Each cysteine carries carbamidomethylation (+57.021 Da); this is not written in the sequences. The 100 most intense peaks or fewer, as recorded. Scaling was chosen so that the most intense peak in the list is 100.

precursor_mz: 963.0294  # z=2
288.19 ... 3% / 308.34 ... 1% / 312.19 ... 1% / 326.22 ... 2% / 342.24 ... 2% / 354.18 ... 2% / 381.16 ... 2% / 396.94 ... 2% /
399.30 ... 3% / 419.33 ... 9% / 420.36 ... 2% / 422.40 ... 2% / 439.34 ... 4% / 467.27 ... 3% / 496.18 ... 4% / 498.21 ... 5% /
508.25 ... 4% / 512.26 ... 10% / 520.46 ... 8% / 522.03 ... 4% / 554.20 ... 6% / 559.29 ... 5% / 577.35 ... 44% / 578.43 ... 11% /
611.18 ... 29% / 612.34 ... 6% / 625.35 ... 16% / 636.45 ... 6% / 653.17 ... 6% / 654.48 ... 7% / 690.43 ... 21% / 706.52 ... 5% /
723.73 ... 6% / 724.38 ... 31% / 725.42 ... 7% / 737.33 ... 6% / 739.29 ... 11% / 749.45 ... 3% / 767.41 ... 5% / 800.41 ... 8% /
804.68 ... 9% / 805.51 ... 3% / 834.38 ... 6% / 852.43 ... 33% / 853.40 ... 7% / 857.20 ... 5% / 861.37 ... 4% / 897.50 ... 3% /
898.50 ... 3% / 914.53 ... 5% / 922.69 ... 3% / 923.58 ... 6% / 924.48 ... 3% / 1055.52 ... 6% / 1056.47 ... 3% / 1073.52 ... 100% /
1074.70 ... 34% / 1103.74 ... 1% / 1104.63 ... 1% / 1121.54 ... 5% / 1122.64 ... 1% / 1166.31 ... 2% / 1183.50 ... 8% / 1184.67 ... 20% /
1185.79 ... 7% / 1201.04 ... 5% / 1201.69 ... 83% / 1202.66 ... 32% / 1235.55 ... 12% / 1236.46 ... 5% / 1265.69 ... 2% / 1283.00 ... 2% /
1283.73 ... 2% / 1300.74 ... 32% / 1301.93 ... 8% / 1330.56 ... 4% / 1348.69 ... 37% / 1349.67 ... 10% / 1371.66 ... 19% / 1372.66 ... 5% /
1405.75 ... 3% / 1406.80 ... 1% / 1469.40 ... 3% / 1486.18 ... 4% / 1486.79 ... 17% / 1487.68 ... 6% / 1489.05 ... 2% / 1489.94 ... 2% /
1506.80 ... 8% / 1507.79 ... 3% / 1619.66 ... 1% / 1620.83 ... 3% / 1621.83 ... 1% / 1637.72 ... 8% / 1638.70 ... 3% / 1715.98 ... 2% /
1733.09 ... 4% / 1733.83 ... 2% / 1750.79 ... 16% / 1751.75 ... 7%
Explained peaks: y2 +IR = 288.19; y3 +M = 419.33; y4 +T = 520.46; y5 +G = 577.35; y6 +L = 690.43; y7 +N = 804.68; y8 +G = 861.37; y10 +DP = 1073.52; y11 +Q = 1201.69; y12 +V = 1300.74; y13 +A = 1371.66; y14 +D = 1486.79; y15^2+ +I = 800.41; b3 +VLL = 326.22; b4 +I = 439.34; b5 +D = 554.20; b6 +A = 625.35; b7 +V = 724.38; b8 +Q = 852.43; b11 +DPG = 1121.54; b12 +N = 1235.55; b13 +L = 1348.69; b14 +G = 1405.75; b15 +T = 1506.80; b16 +M = 1637.72; b17 +I = 1750.79; y5-18 = 559.29; y10-18 = 1055.52; y11-18 = 1183.50; y11-17 = 1184.67; y12-17 = 1283.73; b7-18 = 706.52; b8-18 = 834.38; b16-17 = 1620.83; b17-17 = 1733.83; y3 13C = 420.36; y5 13C = 578.43; b7 13C = 725.42; y7 13C = 805.51; b8 13C = 853.40; y10 13C = 1074.70; b11 13C = 1122.64; y11-17 13C = 1185.79; y11 13C = 1202.66; b12 13C = 1236.46; y12 13C = 1301.93; b13 13C = 1349.67; y13 13C = 1372.66; b14 13C = 1406.80; y14 13C = 1487.68; b15 13C = 1507.79; b16-17 13C = 1621.83; b16 13C = 1638.70; b17 13C = 1751.75
Shortlist:
1. VLLIDAVQDPGNLGTMIR (confidence 98%)
Mods: none
Formula: C84H145N23O26S
Precursor error: -0.5 ppm
Intensity explained: 79%
Cleavages seen: 14 of 17
Organism: Bacillus subtilis
Measured neutral mass: 1924.044 Da
Order taken from the database: V1-L3, D9-P10

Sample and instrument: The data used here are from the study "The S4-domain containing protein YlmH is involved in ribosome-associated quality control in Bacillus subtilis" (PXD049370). In terms of species, the sample is from Bacillus subtilis subsp. subtilis str. 168. enzyme=trypsin. Analysis was carried out on Q Exactive Plus. Fragment tolerance: 0.5 m/z.